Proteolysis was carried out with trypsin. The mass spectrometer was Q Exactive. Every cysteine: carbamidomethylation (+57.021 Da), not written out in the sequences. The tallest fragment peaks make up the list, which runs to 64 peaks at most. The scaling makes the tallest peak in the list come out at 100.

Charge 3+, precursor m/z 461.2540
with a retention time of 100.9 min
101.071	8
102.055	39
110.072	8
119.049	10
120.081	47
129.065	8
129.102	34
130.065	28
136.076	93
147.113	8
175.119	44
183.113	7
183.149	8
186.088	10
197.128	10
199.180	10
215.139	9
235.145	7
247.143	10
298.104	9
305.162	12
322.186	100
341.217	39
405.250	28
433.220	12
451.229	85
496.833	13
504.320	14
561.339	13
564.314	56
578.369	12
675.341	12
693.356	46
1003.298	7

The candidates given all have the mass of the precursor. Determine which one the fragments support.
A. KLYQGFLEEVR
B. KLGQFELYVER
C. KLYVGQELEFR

The answer is C. Series b and y, matched ions: 2 for A, 1 for B and 8 for C.

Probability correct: 0.99
Labelled peaks:
ion	m/z
Q immonium	101.071
E immonium	102.055
F immonium	120.081
Y immonium	136.076
y1	175.119
int GQ	186.088
y2-NH3	305.162
y2	322.186
b3	405.250
y3-H2O	433.220
y3	451.229
b4	504.320
b5	561.339
y4	564.314
y5-H2O	675.341
y5	693.356